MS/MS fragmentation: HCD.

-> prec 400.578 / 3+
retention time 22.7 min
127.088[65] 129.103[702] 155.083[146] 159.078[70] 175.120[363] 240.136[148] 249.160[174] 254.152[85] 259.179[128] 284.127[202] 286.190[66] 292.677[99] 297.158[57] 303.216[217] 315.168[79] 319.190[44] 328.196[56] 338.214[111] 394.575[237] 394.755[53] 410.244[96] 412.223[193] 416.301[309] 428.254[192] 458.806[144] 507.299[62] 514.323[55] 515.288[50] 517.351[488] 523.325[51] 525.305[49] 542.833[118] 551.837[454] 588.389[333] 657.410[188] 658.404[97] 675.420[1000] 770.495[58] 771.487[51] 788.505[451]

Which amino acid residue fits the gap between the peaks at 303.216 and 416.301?
The distance between the peaks is 113.085, which fits the residue mass of leucine or isoleucine (L/I), 113.084.

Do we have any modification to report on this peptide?
No.

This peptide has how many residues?
It contains 11 residues.

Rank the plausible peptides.
PGEKISATLKR
Confidence: 0.99

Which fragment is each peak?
[(675.42, "y6"), (517.35, "y4"), (551.84, "y10²⁺"), (788.51, "y7"), (175.12, "y1"), (588.39, "y5"), (416.30, "y3"), (394.58, "parent-H2O³⁺"), (303.22, "y2"), (284.13, "b3"), (412.22, "b4"), (428.25, "internal-GEKI"), (657.41, "y6-H2O"), (155.08, "b2"), (458.81, "y8²⁺"), (259.18, "y4²⁺"), (542.83, "y10-H2O²⁺"), (338.21, "y6²⁺"), (254.15, "b5-H2O²⁺"), (315.17, "internal-GEK"), (159.08, "internal-SA"), (286.19, "y2-NH3"), (127.09, "a2"), (507.30, "b5-H2O"), (770.50, "y7-H2O"), (297.16, "internal-GEK-H2O"), (514.32, "y9-H2O²⁺"), (394.76, "y7²⁺"), (523.33, "y9²⁺"), (525.31, "b5")]

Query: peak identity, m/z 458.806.
The peak at m/z 458.806 is the ion y8²⁺, which here means the last 8 residues (KISATLKR), charge 2+.

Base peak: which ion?
The m/z 675.420 peak is y6, meaning the last 6 residues (SATLKR), charge 1+.